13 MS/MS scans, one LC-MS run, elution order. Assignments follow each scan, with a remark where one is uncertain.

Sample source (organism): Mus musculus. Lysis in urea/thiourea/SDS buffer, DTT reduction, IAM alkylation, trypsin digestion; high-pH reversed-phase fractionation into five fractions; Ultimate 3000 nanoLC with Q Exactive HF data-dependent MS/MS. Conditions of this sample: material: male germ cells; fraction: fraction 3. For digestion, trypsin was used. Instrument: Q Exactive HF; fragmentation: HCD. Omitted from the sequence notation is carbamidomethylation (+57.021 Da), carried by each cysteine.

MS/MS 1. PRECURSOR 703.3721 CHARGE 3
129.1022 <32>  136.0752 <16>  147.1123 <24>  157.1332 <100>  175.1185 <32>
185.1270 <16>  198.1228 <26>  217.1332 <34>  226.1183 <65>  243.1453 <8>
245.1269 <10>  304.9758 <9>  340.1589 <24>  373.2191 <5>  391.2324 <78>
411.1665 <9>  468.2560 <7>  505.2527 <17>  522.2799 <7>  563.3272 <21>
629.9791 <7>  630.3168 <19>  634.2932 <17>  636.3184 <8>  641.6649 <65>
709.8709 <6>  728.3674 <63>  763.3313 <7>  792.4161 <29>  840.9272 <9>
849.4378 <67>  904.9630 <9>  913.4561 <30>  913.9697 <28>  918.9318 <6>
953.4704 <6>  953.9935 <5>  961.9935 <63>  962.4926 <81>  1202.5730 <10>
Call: ALPQNKPRPLTQEEMAQR via the M+1 peak (99%)
Formula: C89H151N29O28S; Backbone bonds with an ion: 10 of 17; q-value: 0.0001; Observed mass: 2107.094 Da (M+1 peak)
Ion assignments: 175.1185 (y1) | 505.2527 (y4) | 634.2932 (y5) | 763.3313 (y6) | 1202.5730 (y10) | 728.3674 (y12++) | 792.4161 (y13++) | 849.4378 (y14++) | 913.4561 (y15++) | 961.9935 (y16++) | 641.6649 (y16+++) | 185.1270 (b2) | 840.9272 (y14-NH3++) | 904.9630 (y15-NH3++) | 953.4704 (y16-NH3++) | 157.1332 (a2) | 198.1228 (PQ-CO internal) | 226.1183 (PQ internal) | 243.1453 (NK internal) | 340.1589 (PQN internal) | 468.2560 (PQNK internal) | 962.4926 (y16++ M+1)

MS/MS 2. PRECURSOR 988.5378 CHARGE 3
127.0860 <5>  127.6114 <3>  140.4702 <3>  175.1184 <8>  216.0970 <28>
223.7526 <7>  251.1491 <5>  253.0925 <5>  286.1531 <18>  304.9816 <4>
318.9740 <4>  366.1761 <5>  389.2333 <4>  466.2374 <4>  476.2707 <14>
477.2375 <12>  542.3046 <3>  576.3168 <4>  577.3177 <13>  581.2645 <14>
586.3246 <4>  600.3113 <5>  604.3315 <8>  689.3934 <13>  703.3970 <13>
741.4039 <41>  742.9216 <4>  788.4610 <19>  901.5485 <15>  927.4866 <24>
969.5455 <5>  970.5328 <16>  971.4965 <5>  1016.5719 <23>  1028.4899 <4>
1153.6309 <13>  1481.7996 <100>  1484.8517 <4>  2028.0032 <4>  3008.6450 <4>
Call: no confident match
Observed mass: 2962.592 Da

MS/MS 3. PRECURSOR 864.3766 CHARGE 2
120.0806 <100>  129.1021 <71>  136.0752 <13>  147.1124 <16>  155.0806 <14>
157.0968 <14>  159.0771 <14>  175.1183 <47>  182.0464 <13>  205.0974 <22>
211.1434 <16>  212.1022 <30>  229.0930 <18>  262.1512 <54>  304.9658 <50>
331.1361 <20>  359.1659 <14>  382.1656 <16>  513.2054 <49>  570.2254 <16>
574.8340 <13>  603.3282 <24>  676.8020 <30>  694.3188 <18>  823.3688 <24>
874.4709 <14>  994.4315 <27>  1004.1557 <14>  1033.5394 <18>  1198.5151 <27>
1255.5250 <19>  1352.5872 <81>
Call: FGGNPGGFGNQGGFGN(+0.98)SR (75%); FGGNPGGFGNQ(+0.98)GGFGNSR (10%); FGGNPGGFGN(+0.98)QGGFGNSR (5%)
Same sequence; the site is what is uncertain.
Observed mass: 1726.739 Da
Ion assignments (top candidate): 175.1183 (y1) | 262.1512 (y2) | 823.3688 (y8) | 994.4315 (y10) | 1198.5151 (y12) | 1255.5250 (y13) | 1352.5872 (y14) | 676.8020 (y14++) | 205.0974 (b2) | 359.1659 (y3-H2O) | 513.2054 (b6-NH3) | 570.2254 (b7-NH3) | 155.0806 (PG internal) | 212.1022 (NP internal) | 229.0930 (GGN internal) | 120.0806 (immonium F)

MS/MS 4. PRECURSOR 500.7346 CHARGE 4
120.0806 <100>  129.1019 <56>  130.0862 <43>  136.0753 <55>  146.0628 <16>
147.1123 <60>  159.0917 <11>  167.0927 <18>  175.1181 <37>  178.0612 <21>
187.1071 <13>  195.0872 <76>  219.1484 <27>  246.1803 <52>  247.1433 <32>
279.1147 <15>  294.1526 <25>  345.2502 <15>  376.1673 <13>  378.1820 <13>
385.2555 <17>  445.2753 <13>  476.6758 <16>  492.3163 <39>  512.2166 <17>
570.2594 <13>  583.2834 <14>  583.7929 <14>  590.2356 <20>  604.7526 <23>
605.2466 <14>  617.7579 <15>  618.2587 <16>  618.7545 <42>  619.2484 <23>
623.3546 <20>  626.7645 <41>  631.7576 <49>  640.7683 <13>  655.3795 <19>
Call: GHVFEESQVAGTPMFVVK + a calcium ion in place of two protons (+37.947 Da) (site open) (90%)
Observed mass: 1998.909 Da
Ion assignments: 147.1123 (y1) | 246.1803 (y2) | 345.2502 (y3) | 492.3163 (y4) | 623.3546 (y5) | 195.0872 (b2) | 294.1526 (b3) | 570.2594 (b5) | 476.6758 (b8++) | 590.2356 (b11++) | 640.7683 (b12++) | 129.1019 (y1-H2O) | 130.0862 (y1-NH3) | 631.7576 (b12-H2O++) | 167.0927 (a2) | 219.1484 (VF-CO internal) | 247.1433 (VF internal) | 279.1147 (MF internal) | 376.1673 (PMF internal) | 378.1820 (MFV internal) | 120.0806 (immonium F)

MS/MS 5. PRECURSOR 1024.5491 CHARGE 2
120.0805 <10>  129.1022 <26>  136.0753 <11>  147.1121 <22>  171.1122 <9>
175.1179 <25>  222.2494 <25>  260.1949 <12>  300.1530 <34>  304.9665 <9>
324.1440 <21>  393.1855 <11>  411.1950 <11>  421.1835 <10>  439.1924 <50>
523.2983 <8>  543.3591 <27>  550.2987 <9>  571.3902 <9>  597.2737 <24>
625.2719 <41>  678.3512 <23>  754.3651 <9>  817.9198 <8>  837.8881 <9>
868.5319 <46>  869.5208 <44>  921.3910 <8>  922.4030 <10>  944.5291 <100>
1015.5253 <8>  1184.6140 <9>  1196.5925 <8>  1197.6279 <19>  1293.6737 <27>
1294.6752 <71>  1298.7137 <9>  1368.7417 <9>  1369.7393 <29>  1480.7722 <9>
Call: VAEIHQALNSDPIDLAALR via the M+2 peak (90%)
Formula: C89H148N26O29; Backbone bonds with an ion: 8 of 18; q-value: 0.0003; Observed mass: 2047.084 Da (M+2 peak)
Ion assignments: 175.1179 (y1) | 543.3591 (y5) | 868.5319 (y8) | 1184.6140 (y11) | 1368.7417 (y13) | 171.1122 (b2) | 300.1530 (b3) | 550.2987 (b5) | 678.3512 (b6) | 1369.7393 (y13 M+1)

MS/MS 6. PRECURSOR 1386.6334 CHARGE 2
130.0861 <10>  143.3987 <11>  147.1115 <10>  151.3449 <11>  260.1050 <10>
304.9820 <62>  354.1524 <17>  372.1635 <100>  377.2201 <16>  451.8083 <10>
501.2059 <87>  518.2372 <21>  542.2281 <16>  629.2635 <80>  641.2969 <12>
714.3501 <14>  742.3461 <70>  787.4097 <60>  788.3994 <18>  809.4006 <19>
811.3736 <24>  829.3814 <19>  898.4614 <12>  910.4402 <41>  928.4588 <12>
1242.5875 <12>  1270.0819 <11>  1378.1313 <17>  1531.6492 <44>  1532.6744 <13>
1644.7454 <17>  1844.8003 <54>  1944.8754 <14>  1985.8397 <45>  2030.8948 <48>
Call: AYHEQLSVAEITNACFEPANQMVK + a sodium ion in place of a proton (+21.982 Da) (site open) (40%)
Observed mass: 2771.252 Da
Ion assignments: 147.1115 (y1) | 377.2201 (y3) | 787.4097 (y7) | 1531.6492 (y13) | 1644.7454 (y14) | 1844.8003 (y16) | 2030.8948 (y18) | 372.1635 (b3) | 501.2059 (b4) | 629.2635 (b5) | 742.3461 (b6) | 829.3814 (b7) | 928.4588 (b8) | 1985.8397 (b17) | 130.0861 (y1-NH3) | 354.1524 (b3-H2O) | 811.3736 (b7-H2O) | 910.4402 (b8-H2O) | 714.3501 (a6) | 1378.1313 (precursor-NH3++) | 260.1050 (QM internal)

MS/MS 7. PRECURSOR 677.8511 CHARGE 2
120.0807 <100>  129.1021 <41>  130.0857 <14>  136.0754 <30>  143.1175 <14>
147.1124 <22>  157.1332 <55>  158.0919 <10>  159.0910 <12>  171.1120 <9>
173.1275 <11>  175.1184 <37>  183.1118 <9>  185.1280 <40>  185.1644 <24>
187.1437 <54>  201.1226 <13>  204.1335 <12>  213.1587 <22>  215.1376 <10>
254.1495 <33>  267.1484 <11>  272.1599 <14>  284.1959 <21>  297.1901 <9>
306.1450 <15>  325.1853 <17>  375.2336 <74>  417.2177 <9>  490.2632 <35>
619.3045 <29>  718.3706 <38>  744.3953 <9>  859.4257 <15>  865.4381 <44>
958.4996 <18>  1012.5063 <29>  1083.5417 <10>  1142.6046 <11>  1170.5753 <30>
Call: ALSAFFVEN(+0.98)SLR (99%)
Formula: C62H95N15O19; Backbone bonds with an ion: 9 of 11; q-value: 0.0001; Observed mass: 1353.688 Da
Ion assignments: 175.1184 (y1) | 375.2336 (y3) | 619.3045 (y5) | 718.3706 (y6) | 1012.5063 (y8) | 1083.5417 (y9) | 1170.5753 (y10) | 185.1280 (b2) | 272.1599 (b3) | 490.2632 (b5) | 865.4381 (b8) | 158.0919 (y1-NH3) | 254.1495 (b3-H2O) | 325.1853 (b4-H2O) | 157.1332 (a2) | 173.1275 (LS-CO internal) | 183.1118 (LS-H2O internal) | 201.1226 (LS internal) | 306.1450 (SAF internal) | 120.0807 (immonium F)

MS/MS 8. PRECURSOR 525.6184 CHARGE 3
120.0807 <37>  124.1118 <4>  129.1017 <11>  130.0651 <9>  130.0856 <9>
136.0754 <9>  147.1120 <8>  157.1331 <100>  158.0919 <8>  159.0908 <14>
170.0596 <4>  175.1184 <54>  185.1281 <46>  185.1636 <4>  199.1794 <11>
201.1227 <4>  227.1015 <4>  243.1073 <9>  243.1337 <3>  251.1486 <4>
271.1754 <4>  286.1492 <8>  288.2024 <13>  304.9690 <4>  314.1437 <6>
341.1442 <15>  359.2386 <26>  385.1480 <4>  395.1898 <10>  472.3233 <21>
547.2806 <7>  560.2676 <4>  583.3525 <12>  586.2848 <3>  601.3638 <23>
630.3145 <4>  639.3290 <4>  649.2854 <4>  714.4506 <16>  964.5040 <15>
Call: ALIAGGGAPEIELALR + an aluminium ion in place of three protons (+23.958 Da) (site open) (90%)
Observed mass: 1573.833 Da
Ion assignments: 175.1184 (y1) | 288.2024 (y2) | 359.2386 (y3) | 472.3233 (y4) | 601.3638 (y5) | 714.4506 (y6) | 964.5040 (y8) | 639.3290 (y13++) | 185.1281 (b2) | 158.0919 (y1-NH3) | 271.1754 (y2-NH3) | 583.3525 (y5-H2O) | 630.3145 (y13-H2O++) | 157.1331 (a2) | 243.1073 (AGGG internal) | 243.1337 (IE internal)

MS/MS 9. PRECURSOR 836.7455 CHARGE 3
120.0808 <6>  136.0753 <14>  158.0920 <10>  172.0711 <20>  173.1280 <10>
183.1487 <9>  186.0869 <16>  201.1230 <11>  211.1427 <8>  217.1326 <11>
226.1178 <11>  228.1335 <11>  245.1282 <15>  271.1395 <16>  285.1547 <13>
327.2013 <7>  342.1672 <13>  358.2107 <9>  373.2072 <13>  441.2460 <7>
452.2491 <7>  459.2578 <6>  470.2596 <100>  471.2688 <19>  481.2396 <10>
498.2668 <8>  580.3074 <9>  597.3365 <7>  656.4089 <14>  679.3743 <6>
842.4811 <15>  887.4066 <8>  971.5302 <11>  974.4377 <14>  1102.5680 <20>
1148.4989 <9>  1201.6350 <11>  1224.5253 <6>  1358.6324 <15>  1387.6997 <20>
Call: GNVQVVVPFLTESYSSSQDPPEK via the M+1 peak (90%)
Formula: C111H171N27O39; Backbone bonds with an ion: 9 of 22; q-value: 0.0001; Observed mass: 2507.215 Da (M+1 peak)
Ion assignments: 373.2072 (y3) | 470.2596 (y4) | 887.4066 (y8) | 974.4377 (y9) | 1224.5253 (y11) | 172.0711 (b2) | 271.1395 (b3) | 498.2668 (b5) | 597.3365 (b6) | 452.2491 (y4-H2O) | 481.2396 (b5-NH3) | 580.3074 (b6-NH3) | 679.3743 (b7-NH3) | 217.1326 (PF-CO internal) | 228.1335 (VQ internal) | 245.1282 (PF internal) | 327.2013 (VQV internal) | 358.2107 (PFL internal) | 441.2460 (NVQV internal) | 459.2578 (PFLT internal) | 120.0808 (immonium F) | 136.0753 (immonium Y)

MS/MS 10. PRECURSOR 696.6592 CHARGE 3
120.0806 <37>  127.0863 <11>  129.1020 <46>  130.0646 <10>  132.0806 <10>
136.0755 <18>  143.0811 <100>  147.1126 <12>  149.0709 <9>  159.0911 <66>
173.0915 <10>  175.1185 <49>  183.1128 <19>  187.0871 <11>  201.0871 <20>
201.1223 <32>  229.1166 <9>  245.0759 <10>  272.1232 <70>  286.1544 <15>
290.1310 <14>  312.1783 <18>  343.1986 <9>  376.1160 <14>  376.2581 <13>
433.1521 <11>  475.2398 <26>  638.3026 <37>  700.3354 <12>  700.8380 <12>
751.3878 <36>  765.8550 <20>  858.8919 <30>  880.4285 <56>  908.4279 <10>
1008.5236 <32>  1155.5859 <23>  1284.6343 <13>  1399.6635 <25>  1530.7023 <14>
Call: AAEVWMDEFKELYYHR via the M+1 peak (99%)
Formula: C97H135N23O27S; Backbone bonds with an ion: 14 of 15; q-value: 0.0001; Observed mass: 2086.956 Da (M+1 peak)
Ion assignments: 175.1185 (y1) | 312.1783 (y2) | 475.2398 (y3) | 638.3026 (y4) | 751.3878 (y5) | 880.4285 (y6) | 1008.5236 (y7) | 1155.5859 (y8) | 1284.6343 (y9) | 1399.6635 (y10) | 700.3354 (y10++) | 1530.7023 (y11) | 765.8550 (y11++) | 858.8919 (y12++) | 908.4279 (y13++) | 143.0811 (b2) | 272.1232 (b3) | 173.0915 (AE-CO internal) | 201.0871 (AE internal) | 201.1223 (EV-CO internal) | 229.1166 (EV internal) | 245.0759 (DE internal) | 286.1544 (VW internal) | 376.1160 (MDE internal) | 433.1521 (WMD internal) | 120.0806 (immonium F) | 136.0755 (immonium Y) | 159.0911 (immonium W) | 700.8380 (y10++ M+1)

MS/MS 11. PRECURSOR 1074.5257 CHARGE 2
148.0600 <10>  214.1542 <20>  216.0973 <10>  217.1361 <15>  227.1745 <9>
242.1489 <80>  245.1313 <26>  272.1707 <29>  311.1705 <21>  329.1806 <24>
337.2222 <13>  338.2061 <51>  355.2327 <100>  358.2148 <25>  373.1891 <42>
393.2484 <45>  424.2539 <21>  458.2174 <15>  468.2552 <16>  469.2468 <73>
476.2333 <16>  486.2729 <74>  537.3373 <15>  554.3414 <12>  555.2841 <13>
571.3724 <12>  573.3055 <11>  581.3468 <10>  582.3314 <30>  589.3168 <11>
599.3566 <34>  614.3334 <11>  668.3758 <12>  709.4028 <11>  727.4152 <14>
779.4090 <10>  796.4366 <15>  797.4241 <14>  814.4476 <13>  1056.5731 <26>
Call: MLLDPMGGIVM(+15.99)TN(+0.98)DGNAILR (25%); MLLDPM(+15.99)GGIVMTN(+0.98)DGNAILR (10%)
Same sequence; the site is what is uncertain.
Observed mass: 2147.037 Da
Ion assignments (top candidate): 245.1313 (b2) | 358.2148 (b3) | 217.1361 (a2)

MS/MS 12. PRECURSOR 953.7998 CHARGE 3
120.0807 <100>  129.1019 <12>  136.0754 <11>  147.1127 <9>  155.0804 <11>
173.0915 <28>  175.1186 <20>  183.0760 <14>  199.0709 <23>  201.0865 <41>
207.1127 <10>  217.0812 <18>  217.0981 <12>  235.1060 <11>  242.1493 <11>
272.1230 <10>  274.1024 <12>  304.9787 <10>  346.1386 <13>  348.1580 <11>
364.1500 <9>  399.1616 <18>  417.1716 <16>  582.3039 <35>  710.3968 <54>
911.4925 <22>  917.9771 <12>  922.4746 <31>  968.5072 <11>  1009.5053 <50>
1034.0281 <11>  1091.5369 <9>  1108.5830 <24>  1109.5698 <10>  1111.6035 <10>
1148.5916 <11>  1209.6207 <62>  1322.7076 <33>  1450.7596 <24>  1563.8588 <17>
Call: EAFSELDMTGDVLQITVSPDKPYFR via the M+1 peak (99%)
Formula: C128H196N30O42S; Backbone bonds with an ion: 16 of 24; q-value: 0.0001; Observed mass: 2858.378 Da (M+1 peak)
Ion assignments: 175.1186 (y1) | 582.3039 (y4) | 710.3968 (y5) | 922.4746 (y7) | 1009.5053 (y8) | 1108.5830 (y9) | 1209.6207 (y10) | 1322.7076 (y11) | 1450.7596 (y12) | 1563.8588 (y13) | 917.9771 (y16++) | 968.5072 (y17++) | 1034.0281 (y18++) | 1091.5369 (y19++) | 201.0865 (b2) | 348.1580 (b3) | 183.0760 (b2-H2O) | 417.1716 (b4-H2O) | 173.0915 (a2) | 199.0709 (SE-H2O internal) | 207.1127 (FS-CO internal) | 217.0812 (SE internal) | 217.0981 (FS-H2O internal) | 235.1060 (FS internal) | 242.1493 (LQ internal) | 272.1230 (GDV internal) | 274.1024 (TGD internal) | 346.1386 (FSE-H2O internal) | 364.1500 (FSE internal) | 120.0807 (immonium F) | 136.0754 (immonium Y)

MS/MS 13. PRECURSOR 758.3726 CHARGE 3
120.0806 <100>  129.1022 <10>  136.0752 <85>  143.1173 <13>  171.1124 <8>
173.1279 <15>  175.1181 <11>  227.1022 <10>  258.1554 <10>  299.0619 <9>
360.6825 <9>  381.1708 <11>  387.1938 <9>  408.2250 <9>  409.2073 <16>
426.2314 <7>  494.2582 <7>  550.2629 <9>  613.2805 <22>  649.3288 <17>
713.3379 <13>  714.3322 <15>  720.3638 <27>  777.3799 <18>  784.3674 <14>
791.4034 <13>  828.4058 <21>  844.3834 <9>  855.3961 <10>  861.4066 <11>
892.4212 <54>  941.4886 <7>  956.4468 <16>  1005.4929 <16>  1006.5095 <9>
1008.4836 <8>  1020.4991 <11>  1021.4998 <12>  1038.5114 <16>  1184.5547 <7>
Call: AVANETGAFFFLIN(+0.98)GPEIM(+15.99)SK (90%)
Formula: C104H157N23O32S; Backbone bonds with an ion: 9 of 20; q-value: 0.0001; Observed mass: 2272.096 Da
Ion assignments: 494.2582 (y4) | 720.3638 (y6) | 360.6825 (y6++) | 777.3799 (y7) | 892.4212 (y8) | 1005.4929 (y9) | 171.1124 (b2) | 714.3322 (b8) | 861.4066 (b9) | 1008.4836 (b10) | 129.1022 (y1-H2O) | 828.4058 (y8-CH4SO) | 941.4886 (y9-CH4SO) | 844.3834 (b9-NH3) | 143.1173 (a2) | 227.1022 (PE internal) | 408.2250 (FFL internal) | 120.0806 (immonium F)